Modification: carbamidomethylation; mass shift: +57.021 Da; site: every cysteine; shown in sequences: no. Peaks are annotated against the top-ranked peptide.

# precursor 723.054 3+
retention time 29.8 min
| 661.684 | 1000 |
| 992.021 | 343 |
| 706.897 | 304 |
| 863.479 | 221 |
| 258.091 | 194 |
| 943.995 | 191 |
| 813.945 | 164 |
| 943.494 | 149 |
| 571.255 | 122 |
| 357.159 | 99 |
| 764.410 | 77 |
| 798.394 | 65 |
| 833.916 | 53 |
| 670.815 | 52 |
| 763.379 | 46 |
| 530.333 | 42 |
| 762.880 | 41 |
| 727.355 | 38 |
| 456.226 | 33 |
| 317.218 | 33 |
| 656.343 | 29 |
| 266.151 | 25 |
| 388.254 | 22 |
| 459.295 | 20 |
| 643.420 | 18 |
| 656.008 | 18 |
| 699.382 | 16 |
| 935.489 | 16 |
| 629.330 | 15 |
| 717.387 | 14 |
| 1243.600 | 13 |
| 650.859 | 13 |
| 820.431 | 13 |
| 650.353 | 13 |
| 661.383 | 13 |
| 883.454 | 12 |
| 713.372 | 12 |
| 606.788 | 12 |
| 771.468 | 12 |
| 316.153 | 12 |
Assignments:
- y3 +VAK, 317.22
- y4 +A, 388.25
- y5 +A, 459.30
- y6 +A, 530.33
- y7 +I, 643.42
- y8 +Q, 771.47
- y12++, 650.35
- y13++ +I, 706.90
- y14++ +D, 764.41
- y15++ +V, 813.95
- y16++ +V, 863.48
- y17++ +C, 943.49
- y17+++, 629.33
- y18++ +P, 992.02
- y18+++, 661.68
- y19+++ +L, 699.38
- b13++, 762.88
- precursor-NH3+++, 717.39
- PC internal, 258.09
- PCV internal, 357.16
- PCVV internal, 456.23
- PCVVD internal, 571.26
- y12++ isotope, 650.86
- b13++ isotope, 763.38
- y17++ isotope, 944.00
Ranked matches: {"ALPCVVDIRDEQQIAAAVAK": "99%"}
Modified residues: only the fixed ones | Matched intensity: 89% | Bonds covered: 14 of 19 | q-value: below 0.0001

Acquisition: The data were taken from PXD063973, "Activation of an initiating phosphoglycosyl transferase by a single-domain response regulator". organism=Myxococcus xanthus DK 1622. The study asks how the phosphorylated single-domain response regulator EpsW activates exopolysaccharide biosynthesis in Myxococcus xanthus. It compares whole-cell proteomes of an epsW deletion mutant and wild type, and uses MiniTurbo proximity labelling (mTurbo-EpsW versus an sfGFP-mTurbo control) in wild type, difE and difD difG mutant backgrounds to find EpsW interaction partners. Recorded for this sample: strain: DK1622 background; material: cells. enzyme=trypsin. Spectra were recorded on Orbitrap Exploris 480 using HCD fragmentation.